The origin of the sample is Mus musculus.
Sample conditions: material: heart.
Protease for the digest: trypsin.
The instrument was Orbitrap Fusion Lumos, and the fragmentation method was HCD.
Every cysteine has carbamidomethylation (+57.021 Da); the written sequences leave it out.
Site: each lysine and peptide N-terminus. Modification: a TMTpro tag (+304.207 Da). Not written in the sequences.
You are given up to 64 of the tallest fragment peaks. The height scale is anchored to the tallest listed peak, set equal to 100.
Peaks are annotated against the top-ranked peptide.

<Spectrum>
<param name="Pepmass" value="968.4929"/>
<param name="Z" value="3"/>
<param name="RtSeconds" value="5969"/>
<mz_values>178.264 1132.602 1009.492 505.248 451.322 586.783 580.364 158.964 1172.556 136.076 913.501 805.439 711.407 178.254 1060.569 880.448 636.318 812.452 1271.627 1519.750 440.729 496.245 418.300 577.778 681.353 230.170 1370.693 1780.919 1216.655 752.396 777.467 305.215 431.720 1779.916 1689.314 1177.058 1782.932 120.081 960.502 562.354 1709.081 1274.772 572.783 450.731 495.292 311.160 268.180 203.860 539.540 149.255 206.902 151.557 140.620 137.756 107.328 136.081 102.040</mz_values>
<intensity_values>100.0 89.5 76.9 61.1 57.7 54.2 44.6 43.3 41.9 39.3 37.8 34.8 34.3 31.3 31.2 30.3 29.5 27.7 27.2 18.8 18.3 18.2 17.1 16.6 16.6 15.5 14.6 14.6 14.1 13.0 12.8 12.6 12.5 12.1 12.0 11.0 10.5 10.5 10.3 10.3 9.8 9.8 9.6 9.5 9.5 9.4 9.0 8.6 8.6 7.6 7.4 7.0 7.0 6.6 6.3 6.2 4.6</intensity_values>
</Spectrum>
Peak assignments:
ion	m/z
b(7)	1009.492
y(1)	451.322
y(2)	580.364
b(8)	1172.556
imm Y	136.076
y(5)	913.501
y(3)	711.407
y(6)	1060.569
b(6)	880.448
y(4)	812.452
b(9)	1271.627
b(3)	681.353
b(10)	1370.693
y(8)	1216.655
b(4)	752.396
tag ion	305.215
imm F	120.081
y(2)-H2O	562.354
b(1)	495.292
Match: W[Trp->Kynurenin]GEAGAEYVVESTGVFTTMEK
Match confidence: 90%
Close rivals: n/a
Monoisotopic mass: 2902.4556 Da | Precursor error: +0.4 ppm | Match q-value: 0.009 | Residues the ladder does not order: G2-E3, G5-A6, E11-T13, G14-V15